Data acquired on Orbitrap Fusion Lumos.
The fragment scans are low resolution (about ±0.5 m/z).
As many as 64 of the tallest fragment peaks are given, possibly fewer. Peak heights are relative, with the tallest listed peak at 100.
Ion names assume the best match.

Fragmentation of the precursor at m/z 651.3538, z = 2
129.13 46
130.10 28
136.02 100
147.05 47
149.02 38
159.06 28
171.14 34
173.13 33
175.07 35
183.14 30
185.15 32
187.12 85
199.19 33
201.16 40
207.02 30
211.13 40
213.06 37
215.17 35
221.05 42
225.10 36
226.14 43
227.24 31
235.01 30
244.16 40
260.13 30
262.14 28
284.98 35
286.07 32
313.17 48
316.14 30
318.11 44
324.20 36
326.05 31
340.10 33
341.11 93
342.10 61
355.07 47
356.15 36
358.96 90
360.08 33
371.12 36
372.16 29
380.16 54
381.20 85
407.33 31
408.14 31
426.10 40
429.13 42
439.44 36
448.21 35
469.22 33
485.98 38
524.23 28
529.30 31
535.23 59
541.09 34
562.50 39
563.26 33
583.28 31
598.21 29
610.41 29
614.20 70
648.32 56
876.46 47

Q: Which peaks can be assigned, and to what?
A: y1 +K (147.05), y2 +I (260.13), y4 +ST (448.21), y5 +S (535.23), y6 +L (648.32), y7^2 +I (381.20), y8 +D (876.46), b2 +[-18.0106]-EN (226.14), b3 +S (313.17), b4 +I (426.10), b5 +D (541.09), b5-NH3 (524.23), a3 (284.98)

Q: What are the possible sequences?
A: [-18.0106]-ENSIDILSSTIK
Confidence: firm

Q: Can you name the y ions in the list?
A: y1, y2, y4, y5, y6, y7 and y8.

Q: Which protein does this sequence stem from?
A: CXXC motif containing zinc binding protein (Czib, Q8BHG2), residues 73 to 84.